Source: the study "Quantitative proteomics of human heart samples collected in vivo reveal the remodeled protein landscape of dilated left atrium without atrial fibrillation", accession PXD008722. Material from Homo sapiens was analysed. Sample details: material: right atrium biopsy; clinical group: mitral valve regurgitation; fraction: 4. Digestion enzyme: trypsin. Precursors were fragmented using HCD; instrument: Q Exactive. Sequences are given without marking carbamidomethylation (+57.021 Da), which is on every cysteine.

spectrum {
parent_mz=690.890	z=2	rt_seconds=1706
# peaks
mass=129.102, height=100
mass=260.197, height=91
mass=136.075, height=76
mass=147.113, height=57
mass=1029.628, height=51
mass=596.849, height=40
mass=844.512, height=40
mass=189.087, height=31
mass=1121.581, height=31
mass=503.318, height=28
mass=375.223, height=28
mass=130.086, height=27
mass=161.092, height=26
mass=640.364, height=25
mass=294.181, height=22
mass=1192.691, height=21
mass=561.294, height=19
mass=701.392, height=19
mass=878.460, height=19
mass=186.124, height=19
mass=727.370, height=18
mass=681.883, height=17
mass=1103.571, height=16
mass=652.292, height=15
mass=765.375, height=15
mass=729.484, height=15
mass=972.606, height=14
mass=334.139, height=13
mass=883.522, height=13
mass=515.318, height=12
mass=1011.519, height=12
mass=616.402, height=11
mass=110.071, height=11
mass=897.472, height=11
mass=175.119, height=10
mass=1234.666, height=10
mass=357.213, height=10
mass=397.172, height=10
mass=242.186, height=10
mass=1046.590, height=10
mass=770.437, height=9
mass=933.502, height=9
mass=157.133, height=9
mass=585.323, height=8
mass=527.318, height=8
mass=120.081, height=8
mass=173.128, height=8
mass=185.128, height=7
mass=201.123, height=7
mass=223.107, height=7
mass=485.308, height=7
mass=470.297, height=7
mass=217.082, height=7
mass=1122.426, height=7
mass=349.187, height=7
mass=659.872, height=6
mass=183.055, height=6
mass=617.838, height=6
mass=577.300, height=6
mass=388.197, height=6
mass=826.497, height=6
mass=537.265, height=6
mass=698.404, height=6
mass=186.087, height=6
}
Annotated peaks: 147.113 (y_1+), 260.197 (y_2+), 375.223 (y_3+), 503.318 (y_4+), 616.402 (y_5+), 729.484 (y_6+), 844.512 (y_7+), 972.606 (y_8+), 1029.628 (y_9+), 515.318 (y_9++), 1192.691 (y_10+), 596.849 (y_10++), 640.364 (y_11++), 189.087 (b_2+), 537.265 (b_5+), 652.292 (b_6+), 765.375 (b_7+), 878.460 (b_8+), 1121.581 (b_10+), 561.294 (b_10++), 1234.666 (b_11+), 617.838 (b_11++), 129.102 (y_1-H2O+), 130.086 (y_1-NH3+), 242.186 (y_2-H2O+), 357.213 (y_3-H2O+), 485.308 (y_4-H2O+), 826.497 (y_7-H2O+), 334.139 (b_3-H2O+), 1103.571 (b_10-H2O+), 161.092 (a_2+), 681.883 (precursor-H2O++), 186.124 (int. GK), 349.187 (int. YGK), 470.297 (int. KDLI), 136.075 (Imm-Y)
Peptide: TSYGKDLIKDLK
Chance of being right: 0.99
Modifications: none
Formula: C62H105N15O20
Theoretical neutral mass: 1379.7660 Da
Bond coverage: 11 of 11
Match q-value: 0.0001
From protein: Annexin A7 (ANXA7, P20073)
Species: Homo sapiens
Measured neutral mass: 1379.765 Da
Order not fixed by the main ion series: none